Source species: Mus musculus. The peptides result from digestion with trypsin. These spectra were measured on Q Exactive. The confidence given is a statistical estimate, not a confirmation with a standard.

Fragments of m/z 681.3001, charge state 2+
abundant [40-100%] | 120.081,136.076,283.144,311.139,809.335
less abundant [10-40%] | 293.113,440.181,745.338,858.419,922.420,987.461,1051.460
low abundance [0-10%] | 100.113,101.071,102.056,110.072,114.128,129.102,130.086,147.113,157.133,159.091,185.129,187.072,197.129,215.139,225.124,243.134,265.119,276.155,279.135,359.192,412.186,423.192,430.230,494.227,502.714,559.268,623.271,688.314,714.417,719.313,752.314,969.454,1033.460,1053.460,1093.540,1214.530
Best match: FYELGEEAM[Oxidation]EK
Probability correct: 0.99
Mods: oxidation on M9
Molecular formula: C60H88N12O22S
Monoisotopic mass: 1360.5857 Da
Error: -0.0 ppm
Explained intensity: 92%
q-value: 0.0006
Protein's organism: Mus musculus
Residues the ladder does not order: none
Matched peaks: a2 at 283.144; immonium F at 120.081; immonium Y at 136.076; y7 at 809.335; b2 at 311.139; y8 at 922.420; y9 at 1051.460; b3 at 440.181; y9-CH4SO at 987.461; y7-CH4SO at 745.338; y8-CH4SO at 858.419; internal YE at 293.113; y4 at 494.227; y5 at 623.271; internal EL-CO at 215.139; y9-H2O at 1033.460; y3 at 423.192; y6 at 752.314; y1 at 147.113; internal YE-CO at 265.119; immonium E at 102.056; y1-H2O at 129.102; internal GE at 187.072; y6-CH4SO at 688.314; y10 at 1214.530; internal EL at 243.134; y2 at 276.155; y3-CH4SO at 359.192; y4-CH4SO at 430.230; internal EL-H2O at 225.124; y1-NH3 at 130.086; a3 at 412.186